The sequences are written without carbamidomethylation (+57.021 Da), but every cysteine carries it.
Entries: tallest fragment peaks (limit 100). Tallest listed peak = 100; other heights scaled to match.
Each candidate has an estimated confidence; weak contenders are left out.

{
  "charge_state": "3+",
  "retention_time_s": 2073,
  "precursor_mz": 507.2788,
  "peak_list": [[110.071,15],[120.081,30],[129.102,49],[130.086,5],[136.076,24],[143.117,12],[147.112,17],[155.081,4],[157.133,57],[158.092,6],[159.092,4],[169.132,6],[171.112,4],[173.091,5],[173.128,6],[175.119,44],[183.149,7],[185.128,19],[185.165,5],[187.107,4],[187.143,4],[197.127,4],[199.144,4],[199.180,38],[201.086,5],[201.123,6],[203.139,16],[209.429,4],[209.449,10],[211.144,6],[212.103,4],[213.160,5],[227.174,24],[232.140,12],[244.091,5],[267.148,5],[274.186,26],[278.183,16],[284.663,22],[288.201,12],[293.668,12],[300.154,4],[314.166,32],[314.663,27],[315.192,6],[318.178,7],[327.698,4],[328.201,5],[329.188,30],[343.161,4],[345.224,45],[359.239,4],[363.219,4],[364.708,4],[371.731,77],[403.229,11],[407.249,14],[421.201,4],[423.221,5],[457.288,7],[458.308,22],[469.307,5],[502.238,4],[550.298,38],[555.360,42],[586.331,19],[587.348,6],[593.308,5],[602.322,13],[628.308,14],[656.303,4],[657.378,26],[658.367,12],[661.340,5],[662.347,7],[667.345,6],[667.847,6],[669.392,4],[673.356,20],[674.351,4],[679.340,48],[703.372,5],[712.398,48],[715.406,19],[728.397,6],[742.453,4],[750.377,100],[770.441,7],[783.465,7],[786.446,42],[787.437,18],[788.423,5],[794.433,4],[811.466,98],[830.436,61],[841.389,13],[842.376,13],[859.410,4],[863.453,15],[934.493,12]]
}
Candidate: RATKEAIAEFEVR
Reliability: secure
Modifications: none; Elemental formula: C66H110N20O21; Theoretical neutral mass: 1518.8154 Da; Precursor error: -0.6 ppm; Matched intensity: 25%; Cleavages seen: 9 of 12; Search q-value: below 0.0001; Neutral mass: 1518.815 Da
Peaks accounted for: [(120.081, "immonium F"), (158.092, "y1-NH3"), (175.119, "y1"), (274.186, "y2"), (284.663, "b5-H2O²⁺"), (293.668, "b5²⁺"), (403.229, "y3"), (457.288, "b4"), (550.298, "y4"), (586.331, "b5"), (673.356, "b12²⁺"), (679.340, "y5"), (750.377, "y6"), (863.453, "y7"), (934.493, "y8")]

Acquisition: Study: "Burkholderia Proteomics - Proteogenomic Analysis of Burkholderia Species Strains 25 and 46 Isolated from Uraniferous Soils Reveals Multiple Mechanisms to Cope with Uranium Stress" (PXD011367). This sample is of Burkholderia sp. H5.7(2011) origin. Recorded for this sample: strain: SRS-46; genome: SAMN08567954; material: cells; treatment: uranyl nitrate; dose: 1000 µM uranium; time: 1 day; medium: 4 M medium with 0.04% yeast extract. Cleavage enzyme: trypsin. Measurements were performed with Q Exactive as the instrument.